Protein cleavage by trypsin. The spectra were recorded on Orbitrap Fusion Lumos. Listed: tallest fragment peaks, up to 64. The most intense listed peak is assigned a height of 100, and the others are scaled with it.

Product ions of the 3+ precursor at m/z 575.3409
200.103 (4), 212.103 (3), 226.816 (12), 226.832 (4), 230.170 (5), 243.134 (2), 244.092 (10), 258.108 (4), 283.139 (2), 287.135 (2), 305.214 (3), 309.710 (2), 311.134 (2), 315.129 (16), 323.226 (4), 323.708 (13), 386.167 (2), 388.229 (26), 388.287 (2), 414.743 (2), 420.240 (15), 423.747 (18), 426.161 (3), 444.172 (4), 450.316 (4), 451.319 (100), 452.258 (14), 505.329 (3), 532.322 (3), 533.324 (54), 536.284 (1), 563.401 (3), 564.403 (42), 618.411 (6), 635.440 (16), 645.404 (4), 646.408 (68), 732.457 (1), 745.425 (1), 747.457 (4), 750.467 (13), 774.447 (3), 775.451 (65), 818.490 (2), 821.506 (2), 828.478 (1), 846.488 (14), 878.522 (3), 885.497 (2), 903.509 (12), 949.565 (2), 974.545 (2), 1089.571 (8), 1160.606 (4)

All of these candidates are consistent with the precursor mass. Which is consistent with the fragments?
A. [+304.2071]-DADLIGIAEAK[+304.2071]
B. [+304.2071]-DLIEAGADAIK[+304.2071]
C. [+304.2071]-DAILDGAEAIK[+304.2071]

[+304.2071]-DLIEAGADAIK[+304.2071], labeled B.

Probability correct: 0.99
Fragment ions:
200.10: int(AGA)
243.13: int(IE)
244.09: int(GAD)
258.11: int(EAG)
305.21: whole tag
309.71: y3-NH3++
315.13: int(AGAD)
420.24: b1+
451.32: y1+
505.33: a2+
533.32: b2+
564.40: y2+
618.41: a3+
635.44: y3+
646.41: b3+
732.46: y4-H2O+
747.46: a4+
750.47: y4+
775.45: b4+
818.49: a5+
821.51: y5+
828.48: b5-H2O+
846.49: b5+
878.52: y6+
885.50: b6-H2O+
903.51: b6+
949.57: y7+
974.55: b7+
1089.57: b8+
1160.61: b9+